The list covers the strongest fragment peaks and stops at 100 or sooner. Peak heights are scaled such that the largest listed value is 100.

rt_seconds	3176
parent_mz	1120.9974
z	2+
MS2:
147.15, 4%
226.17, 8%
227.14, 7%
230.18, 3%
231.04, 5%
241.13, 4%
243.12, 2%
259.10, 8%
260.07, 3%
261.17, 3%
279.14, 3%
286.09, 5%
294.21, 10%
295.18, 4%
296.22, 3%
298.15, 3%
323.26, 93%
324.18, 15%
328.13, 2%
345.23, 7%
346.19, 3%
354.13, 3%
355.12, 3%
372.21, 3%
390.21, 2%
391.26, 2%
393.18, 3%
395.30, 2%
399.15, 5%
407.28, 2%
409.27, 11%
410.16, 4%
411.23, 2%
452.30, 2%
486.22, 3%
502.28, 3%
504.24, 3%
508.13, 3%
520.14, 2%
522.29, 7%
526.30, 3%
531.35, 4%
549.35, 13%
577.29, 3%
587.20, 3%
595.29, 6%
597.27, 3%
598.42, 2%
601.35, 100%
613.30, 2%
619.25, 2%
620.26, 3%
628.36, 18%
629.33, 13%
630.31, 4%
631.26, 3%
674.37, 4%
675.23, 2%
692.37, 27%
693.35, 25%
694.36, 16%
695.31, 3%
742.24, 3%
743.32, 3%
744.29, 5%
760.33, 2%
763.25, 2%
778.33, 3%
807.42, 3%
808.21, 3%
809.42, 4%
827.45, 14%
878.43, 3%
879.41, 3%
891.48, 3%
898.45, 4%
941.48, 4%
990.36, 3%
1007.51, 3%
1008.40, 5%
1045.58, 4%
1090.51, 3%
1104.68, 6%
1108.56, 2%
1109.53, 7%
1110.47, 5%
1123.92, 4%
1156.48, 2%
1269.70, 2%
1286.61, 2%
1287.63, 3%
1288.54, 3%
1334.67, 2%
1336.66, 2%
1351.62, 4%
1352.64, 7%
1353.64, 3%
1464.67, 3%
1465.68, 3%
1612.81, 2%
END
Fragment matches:
mz,ion
147.15,y(1) +K
294.21,y(2) +M[Oxidation]
409.27,y(3) +D
595.29,y(5) +SV
692.37,y(6) +P
807.42,y(7) +D
878.43,y(8) +A
1007.51,y(9) +E
1108.56,y(10) +T
1351.62,y(12) +N[Deamidated]Q
1464.67,y(13) +L
259.10,b(2) +EE
372.21,b(3) +L
486.22,b(4) +N
630.31,b(6) +GS
391.26,y(3)-H2O
577.29,y(5)-H2O
674.37,y(6)-H2O
1090.51,y(10)-H2O
1334.67,y(12)-NH3
241.13,b(2)-H2O
354.13,b(3)-H2O
526.30,b(5)-NH3
613.30,b(6)-NH3
760.33,b(7)-NH3
231.04,a(2)
410.16,y(3) 13C
675.23,y(6)-H2O 13C
1465.68,y(13) 13C
Best hit: EELNGSFLN[Deamidated]QTEADPSVDM[Oxidation]K (less likely); else EELNGSFLNQ[Deamidated]TEADPSVDM[Oxidation]K (less likely); else EELN[Deamidated]GSFLNQTEADPSVDM[Oxidation]K (less likely)
Positional isomers that this scan does not fully resolve.
Observed mass: 2239.980 Da

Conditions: The material is from Mus musculus. The study maps the nuclear interactome of the circadian transcription factor BMAL1 in mouse embryonic stem cells. Anti-FLAG immunoprecipitations from nuclear extracts of FLAG-BMAL1 expressing cells are compared with control immunoprecipitations from parental JM8 cells, in duplicate. Conditions of this sample: strain: embryonic stem cells; material: nuclear extract; genotype: FLAG-BMAL1 expressing; treatment: anti-FLAG immunoprecipitation; extract: anti-FLAG pull-down, on-bead tryptic digest. The digesting enzyme was trypsin. Acquisition details: instrument LTQ Orbitrap, fragmentation HCD. Fragments were measured at unit resolution, so match them within 0.5 m/z.